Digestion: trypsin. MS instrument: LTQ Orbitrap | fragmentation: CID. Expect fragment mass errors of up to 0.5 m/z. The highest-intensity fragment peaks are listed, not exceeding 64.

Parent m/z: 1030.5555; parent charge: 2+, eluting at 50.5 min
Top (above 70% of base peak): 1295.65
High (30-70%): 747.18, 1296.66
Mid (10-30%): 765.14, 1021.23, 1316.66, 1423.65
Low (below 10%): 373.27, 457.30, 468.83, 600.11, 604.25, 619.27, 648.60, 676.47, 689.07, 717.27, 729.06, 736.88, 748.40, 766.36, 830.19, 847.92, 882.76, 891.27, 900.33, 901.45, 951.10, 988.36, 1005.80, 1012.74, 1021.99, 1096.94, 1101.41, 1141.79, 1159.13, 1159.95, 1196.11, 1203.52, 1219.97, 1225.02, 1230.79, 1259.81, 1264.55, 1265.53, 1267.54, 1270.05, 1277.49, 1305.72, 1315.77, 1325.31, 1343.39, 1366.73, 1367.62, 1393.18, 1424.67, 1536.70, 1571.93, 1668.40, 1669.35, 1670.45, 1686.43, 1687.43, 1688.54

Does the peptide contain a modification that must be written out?
No, none.

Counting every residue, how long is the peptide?
A total of 20 residues.

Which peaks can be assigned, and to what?
604.25 (y5) | 717.27 (y6 +L) | 830.19 (y7 +I) | 901.45 (y8 +A) | 1101.41 (y10 +TV) | 1295.65 (y12 +PP) | 1366.73 (y13 +A) | 1423.65 (y14 +G) | 1536.70 (y15 +L) | 847.92 (y17²⁺ +GT) | 765.14 (b8) | 1277.49 (y12-H2O) | 619.27 (b6-H2O) | 747.18 (b8-H2O) | 1021.23 (prec-H2O²⁺) | 1296.66 (y12 M+1) | 1367.62 (y13 M+1) | 1424.67 (y14 M+1)

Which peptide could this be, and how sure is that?
MFSGTLGAPPTVAILDNLSR, probability 0.90

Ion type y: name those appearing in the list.
y5, y6, y7, y8, y10, y12, y13, y14, y15 and y17.

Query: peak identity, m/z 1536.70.
Ion y15 is the peak at m/z 1536.70: the last 15 residues (LGAPPTVAILDNLSR), charge 1+.